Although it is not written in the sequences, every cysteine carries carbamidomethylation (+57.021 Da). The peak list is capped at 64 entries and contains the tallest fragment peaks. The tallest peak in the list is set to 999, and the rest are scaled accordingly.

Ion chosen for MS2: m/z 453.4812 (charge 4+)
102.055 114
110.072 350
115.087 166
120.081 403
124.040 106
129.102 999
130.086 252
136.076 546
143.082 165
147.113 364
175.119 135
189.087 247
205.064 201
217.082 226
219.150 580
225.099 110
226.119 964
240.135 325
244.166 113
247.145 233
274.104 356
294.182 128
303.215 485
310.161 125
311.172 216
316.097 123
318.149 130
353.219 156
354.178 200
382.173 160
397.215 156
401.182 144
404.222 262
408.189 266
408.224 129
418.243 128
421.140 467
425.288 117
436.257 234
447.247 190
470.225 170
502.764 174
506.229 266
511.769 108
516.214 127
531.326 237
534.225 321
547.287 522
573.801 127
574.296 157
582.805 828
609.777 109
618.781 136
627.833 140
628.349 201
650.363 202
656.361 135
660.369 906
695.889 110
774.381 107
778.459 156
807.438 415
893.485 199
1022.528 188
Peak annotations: 147.113 is y1, 294.182 is y2, 408.224 is y3, 650.363 is y5, 778.459 is y6, 893.485 is y7, 447.247 is y7 2+, 1022.528 is y8, 511.769 is y8 2+, 547.287 is y9 2+, 582.805 is y10 2+, 695.889 is y12 2+, 217.082 is b2, 274.104 is b3, 421.140 is b4, 534.225 is b5, 129.102 is y1-H2O, 130.086 is y1-NH3, 502.764 is y8-H2O 2+, 573.801 is y10-H2O 2+, 574.296 is y10-NH3 2+, 470.225 is b5-CH4SO, 516.214 is b5-H2O, 189.087 is a2, 506.229 is a5, 318.149 is internal GM[+15.9949]L, 102.055 is Imm-E, 120.081 is Imm-F
Best match: SEGM[+15.9949]LIAAEDKNKNFK
Match probability: 0.99
PTMs: oxidation on M4
Calculated mass: 1809.8931 Da
Bond coverage: 13 of 15
Neutral mass: 1809.896 Da

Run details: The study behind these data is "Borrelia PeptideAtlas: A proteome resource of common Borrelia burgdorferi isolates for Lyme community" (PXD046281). Sampled organism(s): Borreliella burgdorferi. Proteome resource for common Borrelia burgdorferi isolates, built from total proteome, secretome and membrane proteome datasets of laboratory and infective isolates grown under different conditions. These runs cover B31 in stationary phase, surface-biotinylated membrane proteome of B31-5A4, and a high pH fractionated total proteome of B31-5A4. Sample details: run type: fraction series; strain: B31-5A4; extract: total proteome, high pH reversed-phase fractionation; fraction: fraction 14.